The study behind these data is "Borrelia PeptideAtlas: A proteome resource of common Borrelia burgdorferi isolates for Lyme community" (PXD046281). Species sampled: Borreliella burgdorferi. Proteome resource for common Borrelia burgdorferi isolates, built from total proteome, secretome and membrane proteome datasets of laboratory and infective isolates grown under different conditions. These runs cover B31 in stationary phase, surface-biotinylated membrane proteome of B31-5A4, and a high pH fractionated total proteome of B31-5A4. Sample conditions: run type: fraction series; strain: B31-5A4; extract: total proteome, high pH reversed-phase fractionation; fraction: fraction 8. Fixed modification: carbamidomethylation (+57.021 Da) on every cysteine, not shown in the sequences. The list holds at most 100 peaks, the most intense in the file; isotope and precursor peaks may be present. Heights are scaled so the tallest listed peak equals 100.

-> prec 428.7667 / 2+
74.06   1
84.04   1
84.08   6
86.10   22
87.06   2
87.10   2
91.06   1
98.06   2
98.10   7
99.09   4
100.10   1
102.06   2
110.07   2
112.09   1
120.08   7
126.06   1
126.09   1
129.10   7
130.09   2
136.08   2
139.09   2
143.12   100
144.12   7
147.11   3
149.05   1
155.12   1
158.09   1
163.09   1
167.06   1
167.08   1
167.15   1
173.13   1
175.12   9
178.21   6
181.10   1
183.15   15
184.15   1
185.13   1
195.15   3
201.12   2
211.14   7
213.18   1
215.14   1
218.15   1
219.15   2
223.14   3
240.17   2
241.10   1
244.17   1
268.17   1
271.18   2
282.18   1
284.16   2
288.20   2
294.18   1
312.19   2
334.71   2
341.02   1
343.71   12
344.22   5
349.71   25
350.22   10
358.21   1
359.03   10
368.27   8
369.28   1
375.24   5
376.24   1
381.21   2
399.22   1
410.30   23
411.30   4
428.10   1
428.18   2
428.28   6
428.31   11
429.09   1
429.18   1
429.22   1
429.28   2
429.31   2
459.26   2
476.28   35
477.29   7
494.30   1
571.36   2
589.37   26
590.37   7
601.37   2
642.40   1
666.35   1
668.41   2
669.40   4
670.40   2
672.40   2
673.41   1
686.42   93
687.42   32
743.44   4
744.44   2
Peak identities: 74.06 is T immonium; 84.08 is K-NH3 immonium; 86.10 is L/I immonium; 87.10 is L/I immonium iso1; 112.09 is R-NH3 immonium; 143.12 is a1; 144.12 is a1 iso1; 158.09 is y1-NH3; 173.13 is int. IS-CO; 175.12 is y1; 201.12 is int. IS; 215.14 is int. TI; 240.17 is a2; 268.17 is b2; 271.18 is y2-NH3; 288.20 is y2; 294.18 is int. PTI-H2O; 312.19 is int. PTI; 334.71 is y6-H2O(2+); 343.71 is y6(2+); 344.22 is y6(2+) iso1; 358.21 is y3-NH3; 375.24 is y3; 376.24 is y3 iso1; 399.22 is int. PTIS; 571.36 is y5-H2O; 589.37 is y5; 590.37 is y5 iso1; 668.41 is y6-H2O; 669.40 is y6-NH3; 670.40 is y6-NH3 iso1; 686.42 is y6; 687.42 is y6 iso1
Top hit: (ac)-KPTISIR - 90% or (ac)-KPITSIR - 5%
PTMs: acetylation on the N-terminus
Precursor mass error: +1.2 ppm
Bond coverage: 5 of 6
Stretches of unproven order: T3-I4